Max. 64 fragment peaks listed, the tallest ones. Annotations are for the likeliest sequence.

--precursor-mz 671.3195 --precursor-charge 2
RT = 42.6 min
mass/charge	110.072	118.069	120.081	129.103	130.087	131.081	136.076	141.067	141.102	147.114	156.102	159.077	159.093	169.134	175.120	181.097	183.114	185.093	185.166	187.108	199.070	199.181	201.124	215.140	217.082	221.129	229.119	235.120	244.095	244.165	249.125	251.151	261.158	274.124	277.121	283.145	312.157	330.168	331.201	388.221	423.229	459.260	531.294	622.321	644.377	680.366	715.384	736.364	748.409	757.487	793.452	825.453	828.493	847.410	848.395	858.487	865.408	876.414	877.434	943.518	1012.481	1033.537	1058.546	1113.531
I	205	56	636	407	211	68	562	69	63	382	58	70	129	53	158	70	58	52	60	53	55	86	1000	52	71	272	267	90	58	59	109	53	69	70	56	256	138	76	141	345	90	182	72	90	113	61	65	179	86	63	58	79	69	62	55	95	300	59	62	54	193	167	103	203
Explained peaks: {"147.114": "y1", "331.201": "y3", "388.221": "y4", "459.260": "y5", "622.321": "y6", "736.364": "y7", "865.408": "y8", "1012.481": "y9", "1113.531": "y10", "229.119": "b2", "330.168": "b3", "129.103": "y1-H2O", "130.087": "y1-NH3", "312.157": "b3-H2O", "201.124": "a2", "185.093": "int. PS", "215.140": "int. IT", "221.129": "int. TF-CO", "244.095": "int. EN", "249.125": "int. TF", "277.121": "int. FE", "120.081": "immonium F", "136.076": "immonium Y"}
Proposed sequence: DITFENYAGPSK (99%)
Modifications: none
Formula: C60H88N14O21
Monoisotopic mass: 1340.6248 Da
Matched intensity: 64%
Backbone bonds with an ion: 9 of 11
Neutral mass: 1340.624 Da

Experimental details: Digestion enzyme: trypsin. Tandem mass spectra were obtained by HCD.